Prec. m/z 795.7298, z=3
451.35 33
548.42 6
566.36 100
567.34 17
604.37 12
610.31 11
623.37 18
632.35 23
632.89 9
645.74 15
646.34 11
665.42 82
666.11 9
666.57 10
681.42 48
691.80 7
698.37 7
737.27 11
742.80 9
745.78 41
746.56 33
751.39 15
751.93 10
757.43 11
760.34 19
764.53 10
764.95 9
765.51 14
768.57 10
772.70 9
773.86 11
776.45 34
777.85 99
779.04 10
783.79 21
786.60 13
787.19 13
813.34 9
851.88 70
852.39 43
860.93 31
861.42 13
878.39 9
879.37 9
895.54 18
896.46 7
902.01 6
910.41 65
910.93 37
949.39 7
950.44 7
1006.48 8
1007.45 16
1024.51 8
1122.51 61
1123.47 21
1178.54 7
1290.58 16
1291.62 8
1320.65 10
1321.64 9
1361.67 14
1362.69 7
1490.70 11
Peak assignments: 451.35 y1 | 566.36 y2 | 567.34 y2 iso1 | 604.37 b3 | 610.31 b8 2+ | 623.37 y9-H2O 2+ | 632.35 y9 2+ | 645.74 b9 2+ | 665.42 y3 | 681.42 b10 2+ | 745.78 b11 2+ | 764.53 b4 | 776.45 y4-H2O | 851.88 b13-H2O 2+ | 860.93 b13 2+ | 895.54 y5 | 896.46 y5 iso1 | 910.41 b14 2+ | 1006.48 y6-H2O | 1007.45 b6 | 1024.51 y6 | 1122.51 b7 | 1123.47 b7 iso1 | 1290.58 b9 | 1291.62 b9 iso1 | 1361.67 b10 | 1362.69 b10 iso1 | 1490.70 b11
Best hit: (tmtpro)-GEIC(cam)DQDPAAETEVDK(tmtpro)
Chance of being right: 99%
Competing matches: none
Elemental formula: C87[13C]14H163N21[15N]4O38S | Theoretical neutral mass: 2384.1663 Da | Precursor error: +0.5 ppm | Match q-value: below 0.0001 | Protein match: non-specific serine/threonine protein kinase (KY5_4098c, A0A291QC80) | Order not fixed by the main ion series: G1-I3, D5-Q6, T12-E13

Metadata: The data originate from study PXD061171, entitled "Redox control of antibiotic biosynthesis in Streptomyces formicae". The sample was taken from Streptomyces formicae. Recorded for this sample: material: whole-cell biomass; medium: SFM agar; time: 5 days growth. Protease for the digest: trypsin. Fragmentation was carried out by CID, with Orbitrap Eclipse as the instrument. Fragment m/z values are accurate only to about 0.5.